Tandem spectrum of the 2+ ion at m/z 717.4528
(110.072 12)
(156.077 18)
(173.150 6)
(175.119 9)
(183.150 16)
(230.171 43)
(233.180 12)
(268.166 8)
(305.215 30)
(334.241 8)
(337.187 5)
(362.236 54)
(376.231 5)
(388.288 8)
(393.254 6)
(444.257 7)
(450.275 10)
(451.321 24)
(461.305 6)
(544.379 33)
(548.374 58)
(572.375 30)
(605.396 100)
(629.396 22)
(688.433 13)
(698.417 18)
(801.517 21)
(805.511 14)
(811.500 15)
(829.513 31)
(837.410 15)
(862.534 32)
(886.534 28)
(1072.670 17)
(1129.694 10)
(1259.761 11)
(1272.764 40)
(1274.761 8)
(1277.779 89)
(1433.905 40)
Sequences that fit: {"(tmtpro)-GPIGSIGPK(tmtpro)": "secure, 99%"}
Precursor mass error: +0.8 ppm; From protein: Collagen alpha-3(VI) chain (COL6A3, P12111); Position in protein: 2044-2052; Neutral mass: 1432.891 Da; Order not shown by the fragments: P2-I3, S5-I6
Marked peaks:
m/z 605.396: y3
m/z 548.374: y2
m/z 362.236: b1
m/z 1433.905: prec
m/z 544.379: a3
m/z 862.534: y6
m/z 829.513: b6
m/z 572.375: b3
m/z 305.215: whole tag
m/z 886.534: b7
m/z 451.321: y1
m/z 629.396: b4
m/z 801.517: a6
m/z 698.417: b5-H2O
m/z 1072.670: y8
m/z 811.500: b6-H2O
m/z 805.511: y5
m/z 268.166: internal-PIG
m/z 334.241: a1

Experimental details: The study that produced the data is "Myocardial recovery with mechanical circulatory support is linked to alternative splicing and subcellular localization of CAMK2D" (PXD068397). The specimen is from Homo sapiens. The proteins had been digested by trypsin. Run on Q Exactive HF-X. The peak lists were processed by MaxQuant, which moves fragments of known charge to their 1+ m/z.